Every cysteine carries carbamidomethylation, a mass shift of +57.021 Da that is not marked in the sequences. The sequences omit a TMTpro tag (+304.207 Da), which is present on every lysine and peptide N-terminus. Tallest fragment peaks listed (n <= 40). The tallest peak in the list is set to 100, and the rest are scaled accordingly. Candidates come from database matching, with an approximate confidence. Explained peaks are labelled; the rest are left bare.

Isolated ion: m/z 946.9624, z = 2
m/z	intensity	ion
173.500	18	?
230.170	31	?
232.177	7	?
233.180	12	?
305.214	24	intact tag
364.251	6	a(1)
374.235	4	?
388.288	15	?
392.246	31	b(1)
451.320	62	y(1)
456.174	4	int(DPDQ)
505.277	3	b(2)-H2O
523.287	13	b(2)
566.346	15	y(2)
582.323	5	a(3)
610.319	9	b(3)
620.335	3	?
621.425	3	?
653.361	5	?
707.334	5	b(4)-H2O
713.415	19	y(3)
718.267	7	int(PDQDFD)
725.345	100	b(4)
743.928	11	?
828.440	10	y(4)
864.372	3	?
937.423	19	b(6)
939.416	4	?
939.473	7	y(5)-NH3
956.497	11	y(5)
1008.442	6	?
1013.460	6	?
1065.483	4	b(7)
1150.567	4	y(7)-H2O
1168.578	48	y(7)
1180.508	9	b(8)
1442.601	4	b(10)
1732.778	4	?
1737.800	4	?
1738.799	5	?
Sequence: SMSDPDQDFDK 99%
Modified residues: only the fixed ones
Elemental formula: C68[13C]14H127N15[15N]4O29S
Theoretical neutral mass: 1891.9119 Da
Mass error: -0.9 ppm
From protein: Serine/threonine-protein kinase MRCK beta (Cdc42bpb, Q7TT49)
Position in protein: 1659-1669

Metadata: In terms of species, the sample is from Rattus norvegicus. Enzyme: trypsin. MS instrument: Orbitrap Fusion | fragmentation: HCD.